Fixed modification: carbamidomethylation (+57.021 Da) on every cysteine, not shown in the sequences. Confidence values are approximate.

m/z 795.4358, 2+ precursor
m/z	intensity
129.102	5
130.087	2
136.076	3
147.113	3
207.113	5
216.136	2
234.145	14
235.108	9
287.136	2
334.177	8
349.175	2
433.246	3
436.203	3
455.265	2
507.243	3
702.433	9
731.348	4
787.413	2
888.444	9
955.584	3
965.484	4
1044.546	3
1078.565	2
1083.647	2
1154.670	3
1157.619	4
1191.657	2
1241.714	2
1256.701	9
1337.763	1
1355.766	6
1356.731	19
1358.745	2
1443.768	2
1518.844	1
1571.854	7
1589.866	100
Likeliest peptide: AYVVLRPGVQASDSK
Match confidence: near certain
Alternatives: nothing close
Formula: C70H116N20O22
Monoisotopic mass: 1588.8573 Da
Cleavages seen: 12 of 14
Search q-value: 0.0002
Source protein: Phenylacetyl-CoA ligase (SMACR_04571, A0A8S9A748)
Species: Sordaria macrospora
Stretches of unproven order: P7-V9
Annotation:
129.102  y1-H2O
130.087  y1-NH3
136.076  imm Y
147.113  y1
207.113  a2
216.136  y2-H2O
234.145  y2
235.108  b2
287.136  internal QAS
334.177  b3
349.175  y3
433.246  b4
436.203  y4
507.243  y5
702.433  b6
888.444  y9
955.584  b9
1044.546  y10
1083.647  b10
1154.670  b11
1157.619  y11
1241.714  b12
1256.701  y12
1337.763  y13-H2O
1355.766  y13
1356.731  b13
1443.768  b14
1518.844  y14
1589.866  parent

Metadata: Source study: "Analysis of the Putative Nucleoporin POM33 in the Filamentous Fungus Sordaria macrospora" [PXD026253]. In terms of species, the sample is from Sordaria macrospora. Mycelium grown 3 d in liquid BMM; anti-TagRFP-T immunoprecipitation on Protein G Dynabeads; SDS-PAGE, lanes cut into 4 pieces, tryptic in-gel digestion, C18 StageTips; nanoLC C18 94 min gradient, Q Exactive HF, top10 HCD DDA; MaxQuant LFQ. Sample details: material: mycelium; medium: biomalt maize medium (BMM), liquid; time: 3 days growth; extract: anti-TagRFP-T pulldown, in-gel tryptic digest. Protease used: trypsin. Instrument for these spectra: Q Exactive HF. Charge deconvolution was applied to those fragments whose charge was readable.